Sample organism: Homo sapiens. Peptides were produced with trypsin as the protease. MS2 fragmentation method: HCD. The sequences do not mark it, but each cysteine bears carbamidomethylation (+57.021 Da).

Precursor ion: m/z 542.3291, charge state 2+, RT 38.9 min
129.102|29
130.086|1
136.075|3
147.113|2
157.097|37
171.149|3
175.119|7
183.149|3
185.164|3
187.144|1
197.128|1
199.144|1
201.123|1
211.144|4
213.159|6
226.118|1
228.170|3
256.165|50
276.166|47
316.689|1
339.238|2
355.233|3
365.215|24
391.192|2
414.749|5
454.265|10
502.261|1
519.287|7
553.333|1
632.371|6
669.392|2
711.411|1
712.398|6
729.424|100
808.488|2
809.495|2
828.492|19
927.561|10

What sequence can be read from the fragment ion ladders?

For the precursor at m/z 542.3291 in charge state 2+, the neutral mass is 1082.644 Da.

y ladder from the C-terminus, baseline water + proton = 19.018:
y1 175.119: +156.101 = R
y2 276.166: +101.047 = T
y3 391.192: +115.026 = D
y4 519.287: +128.095 = K
y5 632.371: +113.084 = L/I
y6 729.424: +97.053 = P
y7 828.492: +99.068 = V
y8 927.561: +99.069 = V
Beyond the last y ion, up to the whole peptide (MH+): 156.09 = a gap consistent with R, or G + V

b series (read from the N-terminus; start 1.007, a proton):
b ion 157.097: +156.090 = a gap consistent with R, or G + V
b ion 256.165: +99.068 = V
b ion 355.233: +99.068 = V
b ion 808.488: +453.255 = a gap (residues unknown)
The last b ion falls 257.15 short of MH+ minus water, which corresponds to a gap consistent with E + K, or R + T

Sequence with mass gaps: [156.090]VVPLKDTR. L stands for leucine or isoleucine, which have the same mass.

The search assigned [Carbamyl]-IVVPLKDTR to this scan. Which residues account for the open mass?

- [Carbamyl]-I: calculated 156.090, observed 156.090
Its calculated mass is 1082.645 Da, and the precursor gives 1082.644.

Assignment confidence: near certain, 99%
What each peak is:
- a1, 129.102
- b1, 157.097
- internal VV-CO, 171.149
- y1, 175.119
- internal PL-CO, 183.149
- internal VP, 197.128
- internal VV, 199.144
- internal PL, 211.144
- a2, 228.170
- b2, 256.165
- y2, 276.166
- y5(2+), 316.689
- internal PLK, 339.238
- b3, 355.233
- y6(2+), 365.215
- y3, 391.192
- y7(2+), 414.749
- internal PLKD, 454.265
- y4-NH3, 502.261
- y4, 519.287
- y5, 632.371
- y6-H2O, 711.411
- y6-NH3, 712.398
- y6, 729.424
- b7, 808.488
- b7 M+1, 809.495
- y7, 828.492
- y8, 927.561